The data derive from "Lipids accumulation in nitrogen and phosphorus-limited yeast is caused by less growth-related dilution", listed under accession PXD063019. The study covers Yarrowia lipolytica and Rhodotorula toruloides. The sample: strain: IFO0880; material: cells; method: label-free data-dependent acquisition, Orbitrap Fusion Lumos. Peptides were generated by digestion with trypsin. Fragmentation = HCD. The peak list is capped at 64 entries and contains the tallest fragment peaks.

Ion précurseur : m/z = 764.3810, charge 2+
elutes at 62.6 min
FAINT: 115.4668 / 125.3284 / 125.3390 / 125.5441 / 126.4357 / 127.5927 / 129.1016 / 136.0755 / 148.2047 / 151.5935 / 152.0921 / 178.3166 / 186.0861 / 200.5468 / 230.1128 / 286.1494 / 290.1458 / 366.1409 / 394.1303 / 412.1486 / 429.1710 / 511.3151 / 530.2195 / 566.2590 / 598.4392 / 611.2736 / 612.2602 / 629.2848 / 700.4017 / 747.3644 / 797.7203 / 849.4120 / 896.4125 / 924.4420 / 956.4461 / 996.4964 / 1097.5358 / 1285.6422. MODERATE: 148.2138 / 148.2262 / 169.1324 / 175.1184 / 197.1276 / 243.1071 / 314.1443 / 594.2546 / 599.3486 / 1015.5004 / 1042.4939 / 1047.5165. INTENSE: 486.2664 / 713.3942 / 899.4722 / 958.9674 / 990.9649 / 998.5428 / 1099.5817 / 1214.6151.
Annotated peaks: y(7) = 899.4722, y(4) = 486.2664, y(10) = 1214.6151, y(6) = 713.3942, y(8) = 998.5428, y(9) = 1099.5817, internal-PV-CO = 169.1324, internal-PV = 197.1276, y(1) = 175.1184, b(3) = 243.1071, y(5) = 599.3486, b(10) = 1042.4939, b(4) = 314.1443, a(4) = 286.1494, b(7)-H2O = 611.2736, y(11) = 1285.6422, b(5)-NH3 = 412.1486, b(7) = 629.2848, b(6) = 530.2195, b(7)-NH3 = 612.2602, b(5) = 429.1710, internal-NA = 186.0861, y(2) = 290.1458
Proposed peptides:
  AGNADTVWNIPVDR (confident)
Modified residues: none
Elemental formula: C66H102N20O22
Precursor mass error: -0.2 ppm
Share of listed intensity explained: 63%
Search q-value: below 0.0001
Measured neutral mass: 1526.747 Da
Peptide ends: one end was not made by the enzyme